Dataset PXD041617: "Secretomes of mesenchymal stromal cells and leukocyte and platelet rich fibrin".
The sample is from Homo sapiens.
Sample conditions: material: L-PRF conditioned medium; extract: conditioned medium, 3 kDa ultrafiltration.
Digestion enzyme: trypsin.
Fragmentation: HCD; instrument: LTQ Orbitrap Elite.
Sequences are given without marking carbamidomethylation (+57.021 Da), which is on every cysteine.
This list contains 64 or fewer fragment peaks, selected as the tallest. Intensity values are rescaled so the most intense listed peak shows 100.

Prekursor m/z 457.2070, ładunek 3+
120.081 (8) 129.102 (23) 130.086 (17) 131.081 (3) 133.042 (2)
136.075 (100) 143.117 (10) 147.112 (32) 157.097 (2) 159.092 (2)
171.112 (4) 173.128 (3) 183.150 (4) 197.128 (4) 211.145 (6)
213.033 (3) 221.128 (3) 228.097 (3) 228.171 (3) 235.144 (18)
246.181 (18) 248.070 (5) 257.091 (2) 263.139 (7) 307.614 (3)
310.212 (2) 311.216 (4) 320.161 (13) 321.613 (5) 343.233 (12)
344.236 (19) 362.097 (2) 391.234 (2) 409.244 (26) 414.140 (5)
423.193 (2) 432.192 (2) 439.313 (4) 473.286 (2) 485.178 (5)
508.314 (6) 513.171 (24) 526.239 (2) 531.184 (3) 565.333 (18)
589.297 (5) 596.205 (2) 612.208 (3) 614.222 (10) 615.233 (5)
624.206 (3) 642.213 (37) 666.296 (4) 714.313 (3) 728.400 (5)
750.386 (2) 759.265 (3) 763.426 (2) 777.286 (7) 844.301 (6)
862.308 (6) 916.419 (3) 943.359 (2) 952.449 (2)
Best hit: SCAVAEYGVYVK + an aluminium ion in place of three protons (+23.958 Da) (site open)
Probability correct: 0.90
Alternative assignments: n/a
Observed mass: 1368.599 Da
Assignments:
120.081 (8)[none] 129.102 (23)[y1-H2O] 130.086 (17)[y1-NH3] 131.081 (3)[none] 133.042 (2)[immonium C(cam)]
136.075 (100)[immonium Y] 143.117 (10)[internal AV-CO] 147.112 (32)[y1] 157.097 (2)[internal GV] 159.092 (2)[none]
171.112 (4)[internal AV] 173.128 (3)[none] 183.150 (4)[none] 197.128 (4)[none] 211.145 (6)[none]
213.033 (3)[none] 221.128 (3)[none] 228.097 (3)[none] 228.171 (3)[y2-H2O] 235.144 (18)[internal VY-CO]
246.181 (18)[y2] 248.070 (5)[b2] 257.091 (2)[none] 263.139 (7)[internal VY] 307.614 (3)[none]
310.212 (2)[none] 311.216 (4)[none] 320.161 (13)[internal YGV] 321.613 (5)[none] 343.233 (12)[none]
344.236 (19)[none] 362.097 (2)[none] 391.234 (2)[y3-H2O] 409.244 (26)[y3] 414.140 (5)[none]
423.193 (2)[none] 432.192 (2)[y7-H2O(2+)] 439.313 (4)[none] 473.286 (2)[none] 485.178 (5)[none]
508.314 (6)[y4] 513.171 (24)[none] 526.239 (2)[none] 531.184 (3)[none] 565.333 (18)[y5]
589.297 (5)[none] 596.205 (2)[none] 612.208 (3)[none] 614.222 (10)[a6] 615.233 (5)[none]
624.206 (3)[b6-H2O] 642.213 (37)[b6] 666.296 (4)[none] 714.313 (3)[none] 728.400 (5)[y6]
750.386 (2)[none] 759.265 (3)[none] 763.426 (2)[none] 777.286 (7)[none] 844.301 (6)[none]
862.308 (6)[b8] 916.419 (3)[none] 943.359 (2)[b9-H2O] 952.449 (2)[y8]